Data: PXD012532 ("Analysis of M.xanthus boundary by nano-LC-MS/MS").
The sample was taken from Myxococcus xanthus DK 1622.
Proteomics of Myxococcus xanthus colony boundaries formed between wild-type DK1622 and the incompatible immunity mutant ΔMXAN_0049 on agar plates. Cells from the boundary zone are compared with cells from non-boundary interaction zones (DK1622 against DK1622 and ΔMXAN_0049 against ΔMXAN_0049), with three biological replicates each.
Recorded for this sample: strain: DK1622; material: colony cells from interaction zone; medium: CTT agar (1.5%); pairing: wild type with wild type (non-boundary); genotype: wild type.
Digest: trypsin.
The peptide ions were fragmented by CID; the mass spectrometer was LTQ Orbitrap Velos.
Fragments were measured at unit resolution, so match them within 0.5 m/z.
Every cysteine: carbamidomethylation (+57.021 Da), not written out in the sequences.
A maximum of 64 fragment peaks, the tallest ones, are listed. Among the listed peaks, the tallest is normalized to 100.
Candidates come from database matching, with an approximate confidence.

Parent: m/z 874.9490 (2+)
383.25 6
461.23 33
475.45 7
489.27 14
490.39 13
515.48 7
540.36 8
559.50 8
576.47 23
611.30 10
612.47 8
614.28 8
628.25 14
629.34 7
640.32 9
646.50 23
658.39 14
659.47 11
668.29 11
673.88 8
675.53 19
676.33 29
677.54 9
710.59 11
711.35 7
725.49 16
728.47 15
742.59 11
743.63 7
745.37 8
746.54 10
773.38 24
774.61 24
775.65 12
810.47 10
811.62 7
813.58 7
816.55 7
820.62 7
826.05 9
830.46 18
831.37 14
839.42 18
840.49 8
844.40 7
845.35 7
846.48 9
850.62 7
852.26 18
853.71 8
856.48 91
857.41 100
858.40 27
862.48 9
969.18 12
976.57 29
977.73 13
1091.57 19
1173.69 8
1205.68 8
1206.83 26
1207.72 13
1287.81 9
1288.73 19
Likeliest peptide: VTVDKDN[Deamidated]TTVVDGVGTK [very likely]
Modified residues: deamidation on N7; Matched intensity: 55%; Source protein: Chaperonin GroEL 1 (groEL1, Q1D3Y5); Position in protein: 323-339; Residues whose order the peaks leave open: V1-V3, D4-K5, G13-K17
Fragment ions:
y5	461.23
a5	515.48
y6	576.47
b6-H2O	640.32
b6	658.39
y7	675.53
y14++	725.49
a7	745.37
b7	773.38
y8	774.61
y8 iso1	775.65
y16-H2O++	816.55
b8-H2O	856.48
b8-NH3	857.41
b8-NH3 iso1	858.40
y10	976.57
y10 iso1	977.73
y11	1091.57
b11	1173.69
y12	1206.83
y12 iso1	1207.72
b12	1288.73